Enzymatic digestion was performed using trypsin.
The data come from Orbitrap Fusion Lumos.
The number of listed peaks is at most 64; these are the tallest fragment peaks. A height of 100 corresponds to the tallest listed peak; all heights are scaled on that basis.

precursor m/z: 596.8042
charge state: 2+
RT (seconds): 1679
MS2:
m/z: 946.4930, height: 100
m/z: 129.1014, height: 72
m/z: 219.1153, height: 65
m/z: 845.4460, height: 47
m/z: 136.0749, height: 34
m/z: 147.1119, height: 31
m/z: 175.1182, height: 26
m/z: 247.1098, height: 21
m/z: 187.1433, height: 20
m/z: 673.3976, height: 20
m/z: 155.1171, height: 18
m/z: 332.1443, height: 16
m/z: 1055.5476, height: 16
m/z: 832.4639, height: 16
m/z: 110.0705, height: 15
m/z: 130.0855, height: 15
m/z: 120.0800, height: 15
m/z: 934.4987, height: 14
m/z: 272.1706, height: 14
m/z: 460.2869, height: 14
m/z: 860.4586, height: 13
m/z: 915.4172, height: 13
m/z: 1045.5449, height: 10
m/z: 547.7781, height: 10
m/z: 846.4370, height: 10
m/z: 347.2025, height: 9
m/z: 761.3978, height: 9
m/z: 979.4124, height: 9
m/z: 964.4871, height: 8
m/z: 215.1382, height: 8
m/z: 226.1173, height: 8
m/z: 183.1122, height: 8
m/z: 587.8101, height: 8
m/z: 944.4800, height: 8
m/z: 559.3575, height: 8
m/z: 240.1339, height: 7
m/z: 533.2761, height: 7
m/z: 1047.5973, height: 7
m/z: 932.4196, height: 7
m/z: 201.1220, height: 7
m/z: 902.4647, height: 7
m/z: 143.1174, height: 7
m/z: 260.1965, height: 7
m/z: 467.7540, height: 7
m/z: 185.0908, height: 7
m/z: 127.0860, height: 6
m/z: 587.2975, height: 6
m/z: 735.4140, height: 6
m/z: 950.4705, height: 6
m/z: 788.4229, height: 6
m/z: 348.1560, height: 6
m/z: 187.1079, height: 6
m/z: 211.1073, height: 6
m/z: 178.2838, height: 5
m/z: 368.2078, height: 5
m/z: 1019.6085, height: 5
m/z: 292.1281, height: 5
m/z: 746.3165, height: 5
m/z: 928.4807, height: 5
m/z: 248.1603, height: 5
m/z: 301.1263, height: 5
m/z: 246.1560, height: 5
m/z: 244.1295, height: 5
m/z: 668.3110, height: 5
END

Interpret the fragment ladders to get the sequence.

Since the precursor at m/z 596.8042 has charge 2+, its neutral mass is 1191.594 Da.

For the y series, read from the C-terminus and start from water plus a proton (19.018):
y1 175.1182: +156.1004 = R
y2 246.1560: +71.0378 = A
y3 347.2025: +101.0465 = T
y4 460.2869: +113.0844 = L/I
y5 559.3575: +99.0706 = V
y6 673.3976: +114.0401 = N
y7 788.4229: +115.0253 = D
y8 845.4460: +57.0231 = G
y9 946.4930: +101.0470 = T
The last y ion falls 246.11 short of MH+, which corresponds to maybe M(+15.99) + V; order not shown

From the N-terminus, the b series, with one proton (1.007) as its origin:
b2 247.1098: +246.1025 = maybe M(+15.99) + V; order not shown
b3 348.1560: +101.0462 = T

So far the sequence reads <gap 246.1025>TGDNVLTAR, with masses in place of the unread parts. L stands for leucine or isoleucine, which have the same mass.

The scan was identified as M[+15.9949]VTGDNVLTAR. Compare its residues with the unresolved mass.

246.1025: M[+15.9949]V, 246.104 by calculation
Peptide mass: 1191.592 Da (calculated).

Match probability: 99%
Peak assignments: 175.1182 is y1, 183.1122 is b2-CH4SO, 219.1153 is a2, 246.1560 is y2, 247.1098 is b2, 347.2025 is y3, 348.1560 is b3, 460.2869 is y4, 559.3575 is y5, 673.3976 is y6, 788.4229 is y7, 845.4460 is y8, 928.4807 is y9-H2O, 946.4930 is y9